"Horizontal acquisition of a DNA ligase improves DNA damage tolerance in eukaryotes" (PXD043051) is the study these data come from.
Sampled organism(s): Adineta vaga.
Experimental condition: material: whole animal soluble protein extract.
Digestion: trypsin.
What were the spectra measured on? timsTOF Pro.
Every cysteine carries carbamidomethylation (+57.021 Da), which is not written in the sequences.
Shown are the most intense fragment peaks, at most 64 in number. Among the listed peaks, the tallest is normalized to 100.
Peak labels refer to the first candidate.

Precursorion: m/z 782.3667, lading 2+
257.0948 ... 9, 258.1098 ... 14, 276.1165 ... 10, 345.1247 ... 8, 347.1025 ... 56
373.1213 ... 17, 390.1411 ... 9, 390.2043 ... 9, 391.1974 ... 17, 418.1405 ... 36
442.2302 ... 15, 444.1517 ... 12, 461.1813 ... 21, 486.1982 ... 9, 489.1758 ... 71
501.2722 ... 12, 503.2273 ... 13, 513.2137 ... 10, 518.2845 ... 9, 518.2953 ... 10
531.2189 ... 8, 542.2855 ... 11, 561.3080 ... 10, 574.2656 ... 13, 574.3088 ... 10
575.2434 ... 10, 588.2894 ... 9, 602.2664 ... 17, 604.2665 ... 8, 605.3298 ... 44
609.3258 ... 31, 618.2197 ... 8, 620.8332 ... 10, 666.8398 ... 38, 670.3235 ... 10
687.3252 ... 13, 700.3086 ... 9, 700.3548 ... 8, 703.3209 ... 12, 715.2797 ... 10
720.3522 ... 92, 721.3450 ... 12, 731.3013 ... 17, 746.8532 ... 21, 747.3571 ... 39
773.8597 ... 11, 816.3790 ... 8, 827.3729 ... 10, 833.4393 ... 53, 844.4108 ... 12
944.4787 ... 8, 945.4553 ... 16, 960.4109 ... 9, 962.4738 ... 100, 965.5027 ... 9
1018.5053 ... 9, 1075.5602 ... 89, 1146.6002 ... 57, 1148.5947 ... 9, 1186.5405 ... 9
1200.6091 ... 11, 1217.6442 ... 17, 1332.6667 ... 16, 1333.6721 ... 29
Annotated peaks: 390.20 = y3 +NEK, 518.30 = y4 +K, 605.33 = y5 +S, 720.35 = y6 +D, 833.44 = y7 +L, 962.47 = y8 +E, 1075.56 = y9 +L, 1146.60 = y10 +A, 1217.64 = y11 +A, 609.33 = y11(2+), 1332.67 = y12 +D, 666.84 = y12(2+), 746.85 = y13(2+) +C, 347.10 = b3 +ACD, 418.14 = b4 +A, 489.18 = b5 +A, 602.27 = b6 +L, 731.30 = b7 +E, 501.27 = y4-NH3, 588.29 = y5-NH3, 703.32 = y6-NH3, 944.48 = y8-H2O, 945.46 = y8-NH3, 1200.61 = y11-NH3, 700.31 = b13-H2O(2+), 461.18 = a5, 574.27 = a6, 773.86 = prec-NH3(2+), 258.11 = DAA internal
Assignment: ACDAALELDSKNEK
Chance of being right: 99%
Not ruled out: none
Molecular formula: C63H106N18O26S | Error: -3.7 ppm | Share of listed intensity explained: 69% | Backbone bonds with an ion: 11 of 13 | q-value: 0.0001 | Observed mass: 1562.719 Da